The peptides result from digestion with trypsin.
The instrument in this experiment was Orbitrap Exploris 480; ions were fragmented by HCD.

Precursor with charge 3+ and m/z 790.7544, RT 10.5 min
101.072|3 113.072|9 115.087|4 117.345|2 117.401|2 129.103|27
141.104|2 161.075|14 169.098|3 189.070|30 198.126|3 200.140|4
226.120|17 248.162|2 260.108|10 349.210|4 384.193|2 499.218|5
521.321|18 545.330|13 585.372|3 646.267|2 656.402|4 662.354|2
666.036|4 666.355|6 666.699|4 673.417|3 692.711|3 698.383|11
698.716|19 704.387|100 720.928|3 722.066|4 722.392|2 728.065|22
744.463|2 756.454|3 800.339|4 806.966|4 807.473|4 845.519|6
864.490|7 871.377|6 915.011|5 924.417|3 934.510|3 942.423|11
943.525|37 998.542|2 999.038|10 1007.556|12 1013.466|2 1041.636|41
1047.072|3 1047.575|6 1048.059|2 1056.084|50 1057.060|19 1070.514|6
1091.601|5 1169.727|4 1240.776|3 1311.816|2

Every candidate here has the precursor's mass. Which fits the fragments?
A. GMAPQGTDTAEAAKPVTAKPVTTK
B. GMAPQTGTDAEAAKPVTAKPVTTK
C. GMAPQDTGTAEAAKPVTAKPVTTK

Answer: A

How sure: 0.99
Peak identities: 101.07 (imm Q), 129.10 (y1-H2O+), 141.10 (internal-AP-CO), 161.08 (a2+), 169.10 (internal-AP), 189.07 (b2+), 198.13 (internal-PQ-CO), 200.14 (internal-AK), 226.12 (internal-PQ), 248.16 (y2+), 260.11 (b3+), 349.21 (y3+), 384.19 (internal-PQGT), 499.22 (internal-PQGTD), 521.32 (y10++), 545.33 (y5+), 585.37 (y11++), 656.40 (y13++), 673.42 (y6+), 704.39 (y21+++), 720.93 (y14++), 728.07 (y22+++), 744.46 (y7+), 756.45 (y15++), 806.97 (y16++), 807.47 (y16++ 13C), 845.52 (y8+), 864.49 (y17++), 915.01 (y18++), 934.51 (y19-H2O++), 943.53 (y19++), 998.54 (y20-H2O++), 999.04 (y20-NH3++), 1007.56 (y20++), 1041.64 (y10+), 1047.07 (y21-H2O++), 1047.58 (y21-NH3++), 1056.08 (y21++), 1091.60 (y22++), 1169.73 (y11+), 1240.78 (y12+), 1311.82 (y13+)